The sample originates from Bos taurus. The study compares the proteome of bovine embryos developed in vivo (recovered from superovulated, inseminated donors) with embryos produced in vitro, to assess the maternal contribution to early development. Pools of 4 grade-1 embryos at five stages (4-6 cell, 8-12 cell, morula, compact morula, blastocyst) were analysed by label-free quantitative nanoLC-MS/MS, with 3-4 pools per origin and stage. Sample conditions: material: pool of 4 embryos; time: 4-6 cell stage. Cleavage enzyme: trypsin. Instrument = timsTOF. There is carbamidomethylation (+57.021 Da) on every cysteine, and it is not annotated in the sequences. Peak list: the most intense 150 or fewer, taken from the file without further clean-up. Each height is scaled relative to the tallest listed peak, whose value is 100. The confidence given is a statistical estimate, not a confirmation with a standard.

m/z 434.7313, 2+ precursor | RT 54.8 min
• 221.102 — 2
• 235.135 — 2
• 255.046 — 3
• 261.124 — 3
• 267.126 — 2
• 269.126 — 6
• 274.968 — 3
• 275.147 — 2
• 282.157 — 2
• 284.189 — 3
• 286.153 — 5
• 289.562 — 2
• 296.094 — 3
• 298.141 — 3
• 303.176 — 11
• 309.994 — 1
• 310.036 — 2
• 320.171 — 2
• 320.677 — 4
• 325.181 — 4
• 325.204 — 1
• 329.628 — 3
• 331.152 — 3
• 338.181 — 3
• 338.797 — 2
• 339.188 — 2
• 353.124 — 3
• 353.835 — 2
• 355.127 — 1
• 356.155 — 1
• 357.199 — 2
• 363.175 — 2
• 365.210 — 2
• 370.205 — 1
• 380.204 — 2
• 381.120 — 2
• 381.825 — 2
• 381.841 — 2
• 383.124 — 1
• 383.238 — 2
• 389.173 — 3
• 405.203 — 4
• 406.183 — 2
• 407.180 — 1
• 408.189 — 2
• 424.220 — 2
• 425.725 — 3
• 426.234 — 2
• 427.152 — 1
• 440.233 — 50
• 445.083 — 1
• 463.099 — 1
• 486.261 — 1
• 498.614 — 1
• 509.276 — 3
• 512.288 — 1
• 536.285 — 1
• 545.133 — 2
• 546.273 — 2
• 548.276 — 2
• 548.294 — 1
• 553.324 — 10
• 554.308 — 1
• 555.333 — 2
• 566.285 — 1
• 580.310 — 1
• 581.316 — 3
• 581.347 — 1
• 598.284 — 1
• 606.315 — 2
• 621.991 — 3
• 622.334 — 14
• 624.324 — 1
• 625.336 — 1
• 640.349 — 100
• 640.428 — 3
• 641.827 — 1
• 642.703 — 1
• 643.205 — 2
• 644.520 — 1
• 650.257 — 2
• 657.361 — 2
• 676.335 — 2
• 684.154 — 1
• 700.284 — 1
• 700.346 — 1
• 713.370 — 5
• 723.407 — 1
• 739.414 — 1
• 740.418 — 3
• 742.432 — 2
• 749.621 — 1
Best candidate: EVSIHQR, 95%
PTMs: none; Elemental formula: C36H61N13O12; Precursor error: -9.5 ppm; Explained intensity: 60%; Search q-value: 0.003; Organism: Bos taurus; Neutral mass: 867.448 Da; Termini: one end was not made by the enzyme; Order not fixed by the main ion series: Q6-R7
Peak annotations: 286.153 = y2-NH3, 298.141 = b3-H2O, 303.176 = y2, 320.171 = internal-SIH-H2O, 320.677 = y5++, 338.181 = internal-SIH, 370.205 = y6++, 425.725 = precursor-H2O++, 440.233 = y3, 536.285 = y4-NH3, 548.276 = b5-H2O, 553.324 = y4, 566.285 = b5, 622.334 = y5-H2O, 640.349 = y5, 676.335 = b6-H2O, 739.414 = y6